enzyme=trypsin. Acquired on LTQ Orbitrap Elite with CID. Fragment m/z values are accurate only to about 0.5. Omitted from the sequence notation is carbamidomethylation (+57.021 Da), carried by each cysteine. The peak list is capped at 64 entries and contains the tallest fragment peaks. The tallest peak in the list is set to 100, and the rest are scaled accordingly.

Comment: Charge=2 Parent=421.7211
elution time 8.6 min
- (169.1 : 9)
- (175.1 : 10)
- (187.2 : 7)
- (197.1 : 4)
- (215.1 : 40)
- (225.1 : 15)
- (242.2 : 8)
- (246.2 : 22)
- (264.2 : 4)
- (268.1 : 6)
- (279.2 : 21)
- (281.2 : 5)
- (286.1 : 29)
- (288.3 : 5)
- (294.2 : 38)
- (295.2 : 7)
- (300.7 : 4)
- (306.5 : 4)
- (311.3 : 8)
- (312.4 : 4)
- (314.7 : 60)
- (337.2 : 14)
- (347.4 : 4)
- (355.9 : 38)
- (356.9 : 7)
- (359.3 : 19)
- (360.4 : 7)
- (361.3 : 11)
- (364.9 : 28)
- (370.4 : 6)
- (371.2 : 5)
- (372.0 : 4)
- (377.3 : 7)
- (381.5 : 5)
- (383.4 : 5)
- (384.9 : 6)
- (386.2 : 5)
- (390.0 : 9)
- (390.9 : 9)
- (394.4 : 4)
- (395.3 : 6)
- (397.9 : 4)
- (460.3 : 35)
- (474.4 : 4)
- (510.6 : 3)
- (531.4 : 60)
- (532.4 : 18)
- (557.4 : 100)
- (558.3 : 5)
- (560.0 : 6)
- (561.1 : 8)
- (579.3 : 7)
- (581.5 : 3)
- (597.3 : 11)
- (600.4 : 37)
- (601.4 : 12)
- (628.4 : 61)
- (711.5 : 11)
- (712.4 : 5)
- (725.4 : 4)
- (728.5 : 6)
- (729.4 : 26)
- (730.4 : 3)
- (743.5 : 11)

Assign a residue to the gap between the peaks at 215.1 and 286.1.
Gap 71.0: alanine (A), residue mass 71.0.

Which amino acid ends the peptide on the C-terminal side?
Arginine, R.

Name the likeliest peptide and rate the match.
VDAPVDAR - 0.99

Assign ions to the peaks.
175.1 y1; 246.2 y2; 361.3 y3; 460.3 y4; 557.4 y5; 279.2 y5++; 628.4 y6; 314.7 y6++; 743.5 y7; 215.1 b2; 286.1 b3; 597.3 b6; 725.4 y7-H2O; 197.1 b2-H2O; 268.1 b3-H2O; 579.3 b6-H2O; 187.2 a2; 558.3 y5 iso1

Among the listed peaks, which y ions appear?
y1, y2, y3, y4, y5, y6 and y7.

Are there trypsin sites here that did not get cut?
No missed sites.

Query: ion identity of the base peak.
m/z 557.4 = y5; the last 5 residues (PVDAR), charge 1+.